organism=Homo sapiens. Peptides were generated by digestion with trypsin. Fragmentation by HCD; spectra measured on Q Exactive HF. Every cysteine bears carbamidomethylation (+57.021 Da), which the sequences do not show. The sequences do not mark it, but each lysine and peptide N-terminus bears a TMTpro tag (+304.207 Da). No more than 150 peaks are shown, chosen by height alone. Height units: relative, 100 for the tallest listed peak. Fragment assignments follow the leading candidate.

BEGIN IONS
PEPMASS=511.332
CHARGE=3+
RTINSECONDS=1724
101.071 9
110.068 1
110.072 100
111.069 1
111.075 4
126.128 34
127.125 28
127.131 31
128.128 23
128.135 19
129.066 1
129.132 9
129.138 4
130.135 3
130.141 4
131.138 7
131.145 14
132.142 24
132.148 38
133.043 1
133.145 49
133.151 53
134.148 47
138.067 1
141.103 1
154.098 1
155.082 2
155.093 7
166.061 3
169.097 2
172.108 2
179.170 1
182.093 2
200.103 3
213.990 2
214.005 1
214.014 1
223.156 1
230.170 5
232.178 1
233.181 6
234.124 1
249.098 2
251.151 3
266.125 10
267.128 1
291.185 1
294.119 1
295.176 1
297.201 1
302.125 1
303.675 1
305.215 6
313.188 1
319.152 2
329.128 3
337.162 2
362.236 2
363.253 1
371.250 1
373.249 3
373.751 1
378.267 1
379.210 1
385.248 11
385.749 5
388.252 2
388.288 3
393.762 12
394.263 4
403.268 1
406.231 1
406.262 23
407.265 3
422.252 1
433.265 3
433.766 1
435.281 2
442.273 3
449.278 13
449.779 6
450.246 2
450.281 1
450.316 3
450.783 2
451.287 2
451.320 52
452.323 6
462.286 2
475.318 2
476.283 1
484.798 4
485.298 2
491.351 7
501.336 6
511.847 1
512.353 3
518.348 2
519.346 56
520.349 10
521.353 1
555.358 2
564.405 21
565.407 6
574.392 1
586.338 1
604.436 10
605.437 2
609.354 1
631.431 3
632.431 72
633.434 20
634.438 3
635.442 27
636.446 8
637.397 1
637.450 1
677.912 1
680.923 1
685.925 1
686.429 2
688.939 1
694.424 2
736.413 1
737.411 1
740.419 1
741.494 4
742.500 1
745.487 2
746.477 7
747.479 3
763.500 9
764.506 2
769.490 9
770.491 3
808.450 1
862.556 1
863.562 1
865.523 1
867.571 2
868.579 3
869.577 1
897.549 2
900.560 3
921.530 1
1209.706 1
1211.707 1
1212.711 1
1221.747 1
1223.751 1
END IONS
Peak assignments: 451.320 = y1, 564.405 = y2, 635.442 = y3, 763.500 = y4, 900.560 = y5, 406.262 = b1, 519.346 = b2, 632.431 = b3, 769.490 = b4, 385.248 = b4^2, 897.549 = b5, 449.278 = b5^2, 484.798 = b6^2, 745.487 = y4-18, 746.477 = y4-17, 442.273 = y5-17^2, 555.358 = y7-17^2, 501.336 = b2-18, 476.283 = b6-17^2, 378.267 = a1, 491.351 = a2, 604.436 = a3, 741.494 = a4, 172.108 = int QA-28, 200.103 = int QA, 223.156 = int IH-28, 251.151 = int IH, 266.125 = int HQ, 313.188 = int QAI, 337.162 = int HQA, 379.210 = int IHQ, 450.246 = int IHQA, 101.071 = imm(Q), 110.072 = imm(H), 305.215 = cleaved tag, 126.128 = reporter ion, 127.125 = reporter ion, 127.131 = reporter ion, 128.128 = reporter ion, 128.135 = reporter ion, 129.132 = reporter ion, 129.138 = reporter ion, 130.135 = reporter ion, 130.141 = reporter ion, 131.138 = reporter ion, 131.145 = reporter ion, 132.142 = reporter ion, 132.148 = reporter ion, 133.145 = reporter ion, 133.151 = reporter ion, 134.148 = reporter ion, 111.075 = imm(H) iso1, 267.128 = int HQ iso1, 385.749 = b4^2 iso1, 407.265 = b1 iso1, 449.779 = b5^2 iso1, 450.281 = b5^2 iso2, 452.323 = y1 iso1, 485.298 = b6^2 iso1, 520.349 = b2 iso1, 521.353 = b2 iso2, 565.407 = y2 iso1, 605.437 = a3 iso1, 633.434 = b3 iso1, 634.438 = b3 iso2, 636.446 = y3 iso1, 637.450 = y3 iso2, 742.500 = a4 iso1, 747.479 = y4-17 iso1, 764.506 = y4 iso1, 770.491 = b4 iso1
Match: TIIHQAIK (prob. 99%)
Molecular formula: C58[13C]14H124N14[15N]4O17; Matched intensity: 87%; Source protein: Pseudouridylate synthase 7 homolog (PUS7, Q96PZ0); Residues: 205-212; Organism: Homo sapiens